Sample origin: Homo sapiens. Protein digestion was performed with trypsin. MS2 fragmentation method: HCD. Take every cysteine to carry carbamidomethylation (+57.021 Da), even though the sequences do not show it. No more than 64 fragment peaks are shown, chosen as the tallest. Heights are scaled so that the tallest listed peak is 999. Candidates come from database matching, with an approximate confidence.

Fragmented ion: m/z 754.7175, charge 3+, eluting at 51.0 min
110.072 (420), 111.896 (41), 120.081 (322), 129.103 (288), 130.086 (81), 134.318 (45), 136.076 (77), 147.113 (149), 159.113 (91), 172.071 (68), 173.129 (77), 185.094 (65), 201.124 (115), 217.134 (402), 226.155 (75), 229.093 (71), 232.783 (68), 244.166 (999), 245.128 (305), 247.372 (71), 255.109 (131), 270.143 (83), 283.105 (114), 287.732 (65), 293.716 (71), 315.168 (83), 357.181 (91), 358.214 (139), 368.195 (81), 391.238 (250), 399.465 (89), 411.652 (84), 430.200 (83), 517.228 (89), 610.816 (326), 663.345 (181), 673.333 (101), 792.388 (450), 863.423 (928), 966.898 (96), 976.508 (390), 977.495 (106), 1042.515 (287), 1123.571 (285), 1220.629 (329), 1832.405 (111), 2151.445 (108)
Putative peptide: GNGALSNISDLPFLAENSAFPK
Chance of being right: 99%
Other contenders: none
Monoisotopic mass: 2261.1328 Da; Precursor mass error: -0.9 ppm; Protein match: Ligand-dependent corepressor (LCOR, Q96JN0); Position in protein: 211-232; Organism: Homo sapiens; Precursor neutral mass: 2261.131 Da
Ions assigned: {"244.166": "y(2)", "863.423": "y(8)", "792.388": "y(7)", "217.134": "int. PF-CO", "976.508": "y(9)", "1220.629": "y(11)", "610.816": "y(11)^2", "120.081": "F immonium", "245.128": "int. PF", "129.103": "y(1)-H2O", "1042.515": "b(11)", "1123.571": "y(10)", "391.238": "y(3)", "663.345": "y(6)", "147.113": "y(1)", "358.214": "int. LPF", "201.124": "int. LS", "283.105": "b(4)-NH3", "315.168": "int. LSN", "130.086": "y(1)-NH3", "173.129": "int. LS-CO", "226.155": "y(2)-H2O", "229.093": "b(3)", "172.071": "b(2)"}